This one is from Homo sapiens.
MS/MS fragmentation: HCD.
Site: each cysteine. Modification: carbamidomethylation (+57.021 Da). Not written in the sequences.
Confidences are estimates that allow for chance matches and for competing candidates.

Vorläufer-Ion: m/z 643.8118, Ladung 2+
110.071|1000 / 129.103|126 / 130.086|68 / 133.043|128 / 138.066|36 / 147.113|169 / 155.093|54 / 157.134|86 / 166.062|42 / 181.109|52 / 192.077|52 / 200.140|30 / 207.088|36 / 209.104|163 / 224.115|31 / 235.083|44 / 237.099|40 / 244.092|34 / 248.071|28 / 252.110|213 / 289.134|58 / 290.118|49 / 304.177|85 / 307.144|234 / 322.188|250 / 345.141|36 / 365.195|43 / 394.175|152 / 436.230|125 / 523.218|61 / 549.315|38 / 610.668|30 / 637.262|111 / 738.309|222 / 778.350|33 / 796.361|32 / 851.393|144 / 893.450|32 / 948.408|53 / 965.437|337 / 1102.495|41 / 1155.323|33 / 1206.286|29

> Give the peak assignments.
y1 (147.113), y2 (307.144), y3 (394.175), y4 (523.218), y5 (637.262), y6 (738.309), y7 (851.393), y8 (965.437), y9 (1102.495), b3 (322.188), b4 (436.230), b5 (549.315), b8 (893.450), y1-H2O (129.103), y1-NH3 (130.086), y2-H2O (289.134), y2-NH3 (290.118), y8-NH3 (948.408), b3-H2O (304.177), a2 (157.134), internal-AH-CO (181.109), internal-AH (209.104), internal-HN-CO (224.115), internal-NE (244.092), internal-SC (248.071), internal-HN (252.110), internal-TNE (345.141), internal-HNL (365.195), imm. H (110.071), imm. C(cam) (133.043)

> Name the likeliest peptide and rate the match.
LAHNLTNESCK - almost certain

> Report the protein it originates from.
Titin (TTN, Q8WZ42), residues 17551 to 17561.